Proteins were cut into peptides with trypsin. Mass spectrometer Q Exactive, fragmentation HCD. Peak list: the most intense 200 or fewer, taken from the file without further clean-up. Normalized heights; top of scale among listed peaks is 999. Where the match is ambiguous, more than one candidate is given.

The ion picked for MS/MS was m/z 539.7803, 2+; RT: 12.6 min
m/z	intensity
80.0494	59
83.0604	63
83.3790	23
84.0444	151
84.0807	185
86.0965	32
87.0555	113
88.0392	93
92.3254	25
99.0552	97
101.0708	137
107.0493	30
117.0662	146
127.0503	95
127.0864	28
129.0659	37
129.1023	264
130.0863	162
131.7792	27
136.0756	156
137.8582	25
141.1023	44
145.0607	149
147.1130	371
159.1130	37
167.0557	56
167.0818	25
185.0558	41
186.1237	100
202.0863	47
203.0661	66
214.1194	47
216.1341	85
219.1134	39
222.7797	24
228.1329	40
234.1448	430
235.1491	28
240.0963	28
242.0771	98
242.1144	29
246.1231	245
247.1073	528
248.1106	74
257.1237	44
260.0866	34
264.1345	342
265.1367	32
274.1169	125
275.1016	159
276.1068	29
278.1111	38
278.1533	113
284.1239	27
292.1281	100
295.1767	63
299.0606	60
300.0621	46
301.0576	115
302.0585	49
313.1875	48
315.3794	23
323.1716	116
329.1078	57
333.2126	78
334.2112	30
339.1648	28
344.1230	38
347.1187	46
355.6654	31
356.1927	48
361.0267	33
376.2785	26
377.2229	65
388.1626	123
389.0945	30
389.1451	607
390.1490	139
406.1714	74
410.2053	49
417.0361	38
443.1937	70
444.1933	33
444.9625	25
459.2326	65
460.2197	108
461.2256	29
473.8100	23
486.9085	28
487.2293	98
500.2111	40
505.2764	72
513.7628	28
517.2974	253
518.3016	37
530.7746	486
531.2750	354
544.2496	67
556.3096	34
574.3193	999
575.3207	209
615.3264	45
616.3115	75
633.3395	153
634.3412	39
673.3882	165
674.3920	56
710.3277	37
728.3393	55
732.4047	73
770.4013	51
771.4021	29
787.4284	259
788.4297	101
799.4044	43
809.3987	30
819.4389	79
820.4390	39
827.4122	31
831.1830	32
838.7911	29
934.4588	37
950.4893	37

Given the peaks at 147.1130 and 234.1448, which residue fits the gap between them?
Here the gap is 87.0318, a match for serine (S) with its residue mass of 87.0320.

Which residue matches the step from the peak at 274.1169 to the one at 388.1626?
Peak-to-peak difference 114.0457; matches asparagine (N), residue mass 114.0429.

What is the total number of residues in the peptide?
It has 10 residues.

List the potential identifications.
* SWNVGSLTSK: 99%

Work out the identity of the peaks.
imm. K-NH3 84.0807; imm. L/I 86.0965; imm. N 87.0555; y1-H2O 129.1023; y1-NH3 130.0863; y1 147.1130; y2-H2O 216.1341; y2 234.1448; y2 iso1 235.1491; a2 246.1231; b2 274.1169; b3 388.1626; a4 459.2326; b4 487.2293; y5-H2O 517.2974; y5-H2O iso1 518.3016; precursor-H2O++ 530.7746; precursor-H2O++ iso1 531.2750; b5 544.2496; y6-H2O 574.3193; y6-H2O iso1 575.3207; y7-H2O 673.3882; y7-H2O iso1 674.3920; y8-H2O 787.4284; y8-H2O iso1 788.4297; b8-H2O 827.4122
Looks chimeric with: GSDSVQQVMK, 2+, precursor 539.76. Ions: b2 145.0607; b3 260.0866; y2 278.1533; b4 347.1187; y3 377.2229; y4 505.2764; y5 633.3395; y6 732.4047; y7 819.4389